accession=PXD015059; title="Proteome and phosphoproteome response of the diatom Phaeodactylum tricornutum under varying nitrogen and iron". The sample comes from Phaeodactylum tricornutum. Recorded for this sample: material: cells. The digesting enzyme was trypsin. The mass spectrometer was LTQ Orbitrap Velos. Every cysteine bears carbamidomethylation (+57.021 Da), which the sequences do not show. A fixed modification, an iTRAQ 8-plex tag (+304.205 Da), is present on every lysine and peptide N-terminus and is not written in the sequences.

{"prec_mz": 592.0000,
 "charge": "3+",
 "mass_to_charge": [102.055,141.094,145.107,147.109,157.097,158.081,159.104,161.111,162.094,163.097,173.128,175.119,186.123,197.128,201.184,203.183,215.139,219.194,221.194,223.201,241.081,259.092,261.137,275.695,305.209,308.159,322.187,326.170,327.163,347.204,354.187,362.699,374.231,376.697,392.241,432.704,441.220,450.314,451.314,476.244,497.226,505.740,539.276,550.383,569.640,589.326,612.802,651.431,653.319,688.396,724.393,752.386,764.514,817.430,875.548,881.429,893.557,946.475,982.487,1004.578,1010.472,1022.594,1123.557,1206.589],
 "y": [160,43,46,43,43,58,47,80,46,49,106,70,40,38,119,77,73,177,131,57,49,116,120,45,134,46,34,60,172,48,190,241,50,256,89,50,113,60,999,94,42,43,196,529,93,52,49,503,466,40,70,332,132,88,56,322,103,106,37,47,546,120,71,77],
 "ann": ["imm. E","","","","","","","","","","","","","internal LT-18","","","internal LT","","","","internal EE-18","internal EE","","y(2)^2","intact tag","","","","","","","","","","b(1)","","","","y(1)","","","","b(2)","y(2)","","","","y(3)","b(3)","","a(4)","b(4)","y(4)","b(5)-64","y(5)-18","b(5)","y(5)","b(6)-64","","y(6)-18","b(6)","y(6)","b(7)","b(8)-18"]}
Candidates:
1) SM[Oxidation]NVEELTVK | very strong
Calculated monoisotopic mass: 1772.9804 Da
Backbone bonds with an ion: 9 of 9
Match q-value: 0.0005
Protein match: polyribonucleotide nucleotidyltransferase (PHATRDRAFT_20608, B7G0I4)
Position in protein: 759-768
Organism: Phaeodactylum tricornutum
Stretches of unproven order: none